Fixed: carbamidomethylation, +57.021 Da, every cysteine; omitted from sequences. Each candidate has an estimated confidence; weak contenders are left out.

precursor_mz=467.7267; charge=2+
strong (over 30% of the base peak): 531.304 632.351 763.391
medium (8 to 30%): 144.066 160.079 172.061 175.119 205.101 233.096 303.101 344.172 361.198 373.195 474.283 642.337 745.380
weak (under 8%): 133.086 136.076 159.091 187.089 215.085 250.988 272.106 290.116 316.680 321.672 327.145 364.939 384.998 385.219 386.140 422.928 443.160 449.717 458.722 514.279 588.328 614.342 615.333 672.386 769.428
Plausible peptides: {"(+42.01)-EMTGIWR": 0.50, "(+42.01)-EMTGLWR": 0.50}
The sequence fits with Ile and with Leu.
Neutral mass: 933.439 Da
Fragment matches for the first candidate:
175.119 → y1+
361.198 → y2+
474.283 → y3+
531.304 → y4+
632.351 → y5+
316.680 → y5++
763.391 → y6+
172.061 → b1+
303.101 → b2+
344.172 → y2-NH3+
514.279 → y4-NH3+
614.342 → y5-H2O+
745.380 → y6-H2O+
373.195 → y6-H2O++
386.140 → b3-H2O+
443.160 → b4-H2O+
144.066 → a1+
458.722 → parent-H2O++
205.101 → internal-MT-CO
215.085 → internal-MT-H2O
233.096 → internal-MT
272.106 → internal-MTG-H2O
290.116 → internal-MTG
159.091 → immonium W

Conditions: Species of origin: Homo sapiens. Digested with trypsin. Spectra were acquired by HCD fragmentation.